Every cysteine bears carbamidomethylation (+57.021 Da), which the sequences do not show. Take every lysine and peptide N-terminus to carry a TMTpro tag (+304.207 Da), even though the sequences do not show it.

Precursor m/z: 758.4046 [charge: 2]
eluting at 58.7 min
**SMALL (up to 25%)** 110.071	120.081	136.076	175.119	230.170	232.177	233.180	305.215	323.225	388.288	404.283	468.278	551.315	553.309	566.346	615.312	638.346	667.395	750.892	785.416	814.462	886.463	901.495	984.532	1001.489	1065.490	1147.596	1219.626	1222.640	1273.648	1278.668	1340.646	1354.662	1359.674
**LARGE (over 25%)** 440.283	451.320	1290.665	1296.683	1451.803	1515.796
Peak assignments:
y1 +K	451.320
y2 +D	566.346
y3 +T	667.395
y4 +F	814.462
y5 +S	901.495
b1 +Y	468.278
b2 +M[Oxidation]	615.312
b6	1065.490
y6-CH4SO	984.532
b2-CH4SO	551.315
b3-CH4SO	638.346
b4-CH4SO	785.416
b5-CH4SO	886.463
b6-CH4SO	1001.489
a1	440.283
precursor	1515.796
imm F	120.081
imm Y	136.076
tag ion	305.215
What it could be:
* YM[Oxidation]SFTDK [0.99]
Mods: oxidation on M2
Calculated mass: 1514.7936 Da
Protein match: Serine/threonine-protein kinase PAK 1 (Pak1, P35465)
Location: 142-148
Organism: Rattus norvegicus
Neutral mass: 1514.795 Da

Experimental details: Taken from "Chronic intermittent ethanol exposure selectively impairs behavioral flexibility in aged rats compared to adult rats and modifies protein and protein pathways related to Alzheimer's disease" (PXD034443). The origin of the sample is Rattus norvegicus. Digestion of the proteins employed trypsin. Measurements were performed with Q Exactive HF as the instrument.